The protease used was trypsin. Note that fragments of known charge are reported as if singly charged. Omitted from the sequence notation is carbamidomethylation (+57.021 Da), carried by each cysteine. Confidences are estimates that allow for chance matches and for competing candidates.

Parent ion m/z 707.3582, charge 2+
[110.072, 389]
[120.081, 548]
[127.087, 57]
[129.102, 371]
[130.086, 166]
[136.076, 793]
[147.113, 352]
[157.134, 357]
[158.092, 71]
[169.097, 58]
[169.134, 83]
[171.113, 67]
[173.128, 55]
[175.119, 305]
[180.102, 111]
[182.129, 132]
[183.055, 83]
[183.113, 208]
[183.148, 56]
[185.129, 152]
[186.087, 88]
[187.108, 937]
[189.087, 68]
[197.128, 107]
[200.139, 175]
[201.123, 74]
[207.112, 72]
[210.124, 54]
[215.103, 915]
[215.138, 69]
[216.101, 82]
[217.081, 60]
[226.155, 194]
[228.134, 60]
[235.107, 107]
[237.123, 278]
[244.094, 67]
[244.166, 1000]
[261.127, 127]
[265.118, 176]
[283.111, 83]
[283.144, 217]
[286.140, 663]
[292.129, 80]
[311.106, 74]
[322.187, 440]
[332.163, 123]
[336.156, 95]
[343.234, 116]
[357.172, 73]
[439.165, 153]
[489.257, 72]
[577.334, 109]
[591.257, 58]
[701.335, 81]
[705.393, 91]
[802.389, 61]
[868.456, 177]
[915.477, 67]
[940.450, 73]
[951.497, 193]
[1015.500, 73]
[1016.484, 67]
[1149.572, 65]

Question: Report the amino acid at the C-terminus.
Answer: That is lysine (K).

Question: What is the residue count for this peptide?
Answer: It has 12 residues.

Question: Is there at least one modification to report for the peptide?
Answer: Yes, the following: oxidation on M5.

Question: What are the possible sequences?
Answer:
  DVAIM(ox)YQSFVPK - near certain, 99%

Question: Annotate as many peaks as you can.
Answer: y2 244.166; a2 187.108; b2 215.103; imm. Y 136.076; b3 286.140; imm. F 120.081; y1-H2O 129.102; internal-AI-CO 157.134; y1 147.113; y2-H2O 226.155; y8-CH4SO 951.497; y7 868.456; y1-NH3 130.086; internal-M(ox)YQ 439.165; internal-AI 185.129; internal-IM(ox) 261.127; internal-AIM(ox) 332.163; y3 343.234; y5 577.334; internal-SF 235.107; internal-VP 197.128; y6 705.393; internal-VP-CO 169.134; internal-M(ox)Y-CO 283.111; internal-YQ 292.129; internal-M(ox)Y 311.106; y8 1015.500; internal-SF-CO 207.112; internal-VA 171.113

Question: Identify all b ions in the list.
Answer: b2 and b3.

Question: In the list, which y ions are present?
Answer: y1, y2, y3, y5, y6, y7 and y8.

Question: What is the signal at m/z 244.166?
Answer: m/z 244.166: y2, the last 2 residues (PK), charge 1+.